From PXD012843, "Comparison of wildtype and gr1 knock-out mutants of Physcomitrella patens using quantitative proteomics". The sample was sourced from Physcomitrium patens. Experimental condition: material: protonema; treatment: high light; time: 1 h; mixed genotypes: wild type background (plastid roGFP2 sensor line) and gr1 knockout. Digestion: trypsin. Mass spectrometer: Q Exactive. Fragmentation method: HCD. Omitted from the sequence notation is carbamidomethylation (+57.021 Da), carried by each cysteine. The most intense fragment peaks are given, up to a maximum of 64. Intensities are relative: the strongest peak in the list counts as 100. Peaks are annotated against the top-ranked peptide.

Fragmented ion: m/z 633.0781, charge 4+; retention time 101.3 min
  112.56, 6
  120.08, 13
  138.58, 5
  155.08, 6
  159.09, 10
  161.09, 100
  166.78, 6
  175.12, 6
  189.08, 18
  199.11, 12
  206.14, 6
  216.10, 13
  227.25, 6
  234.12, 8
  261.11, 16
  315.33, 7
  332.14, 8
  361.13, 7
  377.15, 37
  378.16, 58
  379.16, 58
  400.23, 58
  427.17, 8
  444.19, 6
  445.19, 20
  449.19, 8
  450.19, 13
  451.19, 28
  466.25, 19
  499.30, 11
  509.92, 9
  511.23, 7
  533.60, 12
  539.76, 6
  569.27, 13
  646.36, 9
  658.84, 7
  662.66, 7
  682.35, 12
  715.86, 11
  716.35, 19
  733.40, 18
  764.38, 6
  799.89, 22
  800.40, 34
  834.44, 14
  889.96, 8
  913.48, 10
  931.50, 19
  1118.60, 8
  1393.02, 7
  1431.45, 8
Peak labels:
  120.08 F immonium
  175.12 y1
  400.23 y4
  466.25 y9++
  499.30 y5
  509.92 b14+++
  533.60 b15+++
  569.27 b5
  646.36 y6
  682.35 b6
  715.86 b13++
  733.40 y7
  764.38 b14++
  799.89 b15++
  800.40 b15++ isotope
  834.44 y8
  889.96 b17-H2O++
  913.48 y9-H2O
  931.50 y9
Likeliest peptide: RPAEDIVGPHKDDPAPTSFVPGAR
Certainty: fairly confident, 90%
Monoisotopic mass: 2528.2772 Da; Error: +2.4 ppm; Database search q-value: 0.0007; Source protein: 2-hydroxyacyl-CoA lyase (LOC112279961, A9TV75); Residues: 499-522; Organism: Physcomitrium patens; Measured neutral mass: 2528.283 Da; Order not shown by the fragments: R1-D5, V7-D13, P21-A23